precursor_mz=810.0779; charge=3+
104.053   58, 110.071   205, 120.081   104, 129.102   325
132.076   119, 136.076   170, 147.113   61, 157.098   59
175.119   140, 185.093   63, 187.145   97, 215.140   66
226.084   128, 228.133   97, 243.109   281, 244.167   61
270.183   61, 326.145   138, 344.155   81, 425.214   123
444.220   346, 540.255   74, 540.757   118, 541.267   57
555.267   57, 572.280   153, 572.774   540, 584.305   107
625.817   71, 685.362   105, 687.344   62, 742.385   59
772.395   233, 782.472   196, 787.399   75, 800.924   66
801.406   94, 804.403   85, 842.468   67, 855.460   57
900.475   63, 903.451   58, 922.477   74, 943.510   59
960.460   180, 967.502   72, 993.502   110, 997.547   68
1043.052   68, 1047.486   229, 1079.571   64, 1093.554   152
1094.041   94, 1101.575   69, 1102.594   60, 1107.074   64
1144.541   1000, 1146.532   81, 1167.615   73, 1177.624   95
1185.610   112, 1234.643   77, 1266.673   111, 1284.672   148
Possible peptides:
#1 NQTVADIIKDSVPSGMSIQPGDR (0.99)
Mods: none; Calculated monoisotopic mass: 2427.2064 Da; Precursor error: +2.3 ppm; Bonds covered: 16 of 22; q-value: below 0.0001; Species: Akkermansia muciniphila; Observed mass: 2427.212 Da
Identified fragments: Imm-M at 104.053, internal PS-CO at 157.098, y1 at 175.119, internal PS at 185.093, b2-NH3 at 226.084, b2 at 243.109, b3-H2O at 326.145, b3 at 344.155, b4-H2O at 425.214, y4 at 444.220, y5 at 572.280, y11++ at 572.774, b11-H2O++ at 584.305, y6 at 685.362, b7 at 742.385, y7 at 772.395, y15++ at 787.399, p-NH3+++ at 804.403, b8 at 855.460, y17++ at 900.475, y8 at 903.451, y9 at 960.460, y19++ at 993.502, y20++ at 1043.052, y10 at 1047.486, y21++ at 1093.554, y11 at 1144.541, b11-H2O at 1167.615, b11 at 1185.610, b12-H2O at 1266.673, b12 at 1284.672

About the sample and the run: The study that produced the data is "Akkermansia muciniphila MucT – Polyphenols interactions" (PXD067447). Biological source: Akkermansia muciniphila ATCC BAA-835. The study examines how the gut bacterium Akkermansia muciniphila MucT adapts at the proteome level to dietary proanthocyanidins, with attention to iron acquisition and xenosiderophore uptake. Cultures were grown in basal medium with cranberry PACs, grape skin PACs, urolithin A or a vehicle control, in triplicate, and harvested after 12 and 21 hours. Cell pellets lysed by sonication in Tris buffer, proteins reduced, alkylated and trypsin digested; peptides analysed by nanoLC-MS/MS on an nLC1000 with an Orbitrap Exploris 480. Proteins were proteolysed with trypsin. Instrument used: Orbitrap Exploris 480. Fragmentation used: HCD.